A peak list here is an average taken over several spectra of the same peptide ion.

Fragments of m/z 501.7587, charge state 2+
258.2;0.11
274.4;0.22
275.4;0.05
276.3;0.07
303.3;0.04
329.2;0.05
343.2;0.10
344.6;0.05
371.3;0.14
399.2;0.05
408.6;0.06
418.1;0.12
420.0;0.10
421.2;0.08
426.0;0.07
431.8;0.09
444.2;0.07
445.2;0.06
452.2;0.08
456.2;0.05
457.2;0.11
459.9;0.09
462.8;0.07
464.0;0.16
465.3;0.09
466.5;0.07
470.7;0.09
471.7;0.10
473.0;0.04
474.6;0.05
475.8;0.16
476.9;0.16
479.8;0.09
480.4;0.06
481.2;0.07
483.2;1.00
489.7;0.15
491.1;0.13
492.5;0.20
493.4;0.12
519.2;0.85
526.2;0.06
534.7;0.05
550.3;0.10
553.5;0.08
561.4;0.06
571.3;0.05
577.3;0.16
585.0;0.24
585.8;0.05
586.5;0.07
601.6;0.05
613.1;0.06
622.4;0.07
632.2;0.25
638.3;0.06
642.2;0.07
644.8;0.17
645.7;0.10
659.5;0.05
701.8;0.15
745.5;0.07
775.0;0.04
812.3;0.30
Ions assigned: y6 = 519.2; b9 = 812.3; y7 = 632.2; b4 = 371.3; y5 = 418.1; b3 = 258.2; a4 or y4-H2O = 343.2; b7 = 642.2
Likeliest peptide: AADIITGGLDG
ID confidence: 0.99
Other contenders: n/a
Modified residues: none
Formula: C42H71N11O17
Matched intensity: 25%
Taxon: Escherichia coli

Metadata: Organism(s): Escherichia coli. The data were collected using CID fragmentation. Fragment tolerance: 0.5 m/z.